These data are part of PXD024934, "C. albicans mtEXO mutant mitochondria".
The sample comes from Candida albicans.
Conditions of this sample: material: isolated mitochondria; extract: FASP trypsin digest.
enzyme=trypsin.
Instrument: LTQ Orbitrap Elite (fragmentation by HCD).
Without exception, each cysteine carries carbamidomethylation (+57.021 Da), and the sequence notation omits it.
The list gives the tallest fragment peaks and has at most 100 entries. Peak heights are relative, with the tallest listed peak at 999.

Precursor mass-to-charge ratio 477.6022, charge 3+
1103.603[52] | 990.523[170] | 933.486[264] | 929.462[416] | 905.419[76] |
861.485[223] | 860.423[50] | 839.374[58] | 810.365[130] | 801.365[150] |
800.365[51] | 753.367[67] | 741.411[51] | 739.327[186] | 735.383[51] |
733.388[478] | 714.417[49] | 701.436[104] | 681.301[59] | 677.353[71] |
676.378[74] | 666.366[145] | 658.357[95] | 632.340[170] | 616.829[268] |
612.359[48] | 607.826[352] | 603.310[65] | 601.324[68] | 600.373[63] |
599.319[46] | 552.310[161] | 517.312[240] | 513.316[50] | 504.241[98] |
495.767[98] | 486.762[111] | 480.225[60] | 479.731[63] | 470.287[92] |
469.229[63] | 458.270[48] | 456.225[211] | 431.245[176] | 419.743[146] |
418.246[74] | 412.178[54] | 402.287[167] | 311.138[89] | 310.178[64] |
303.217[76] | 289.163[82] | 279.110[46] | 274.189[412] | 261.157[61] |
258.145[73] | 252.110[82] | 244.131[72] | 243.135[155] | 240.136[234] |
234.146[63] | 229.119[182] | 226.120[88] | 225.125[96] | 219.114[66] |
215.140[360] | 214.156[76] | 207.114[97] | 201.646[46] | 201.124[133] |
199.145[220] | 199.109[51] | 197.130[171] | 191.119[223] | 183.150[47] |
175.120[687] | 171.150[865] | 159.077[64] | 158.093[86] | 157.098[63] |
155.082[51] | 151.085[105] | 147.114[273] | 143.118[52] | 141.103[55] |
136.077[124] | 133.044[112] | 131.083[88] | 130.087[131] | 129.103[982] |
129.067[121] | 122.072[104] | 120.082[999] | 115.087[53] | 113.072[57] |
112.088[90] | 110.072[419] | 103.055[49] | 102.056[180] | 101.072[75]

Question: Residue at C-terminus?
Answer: Arginine, symbol R.

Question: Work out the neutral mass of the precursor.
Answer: 1429.785 Da = 3 × (m/z − 1.00728).

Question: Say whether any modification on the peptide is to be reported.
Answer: No, there is none to report.

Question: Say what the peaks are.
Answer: 175.120 = y_1 +R | 303.217 = y_2 +K | 402.287 = y_3 +V | 201.646 = y_3 2+ | 517.312 = y_4 +D | 632.340 = y_5 +D | 733.388 = y_6 +T | 861.485 = y_7 +K | 431.245 = y_7 2+ | 990.523 = y_8 +E | 495.767 = y_8 2+ | 1103.603 = y_9 +L | 552.310 = y_9 2+ | 616.829 = y_10 2+ +E | 666.366 = y_11 2+ +V | 199.145 = b_2 +VV | 158.093 = y_1-NH3 | 486.762 = y_8-H2O 2+ | 607.826 = y_10-H2O 2+ | 310.178 = b_3-H2O | 171.150 = a_2 | 102.056 = imm(E) | 112.088 = imm(R-NH3)

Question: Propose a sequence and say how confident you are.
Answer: VVELEKTDDVKR
How sure: 0.99

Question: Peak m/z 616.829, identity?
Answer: The ion observed at m/z 616.829 is y_10 2+. It represents the last 10 residues (ELEKTDDVKR), charge 2+.

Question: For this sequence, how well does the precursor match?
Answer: Calculation gives m/z 477.5998, hence an error of +5.0 ppm.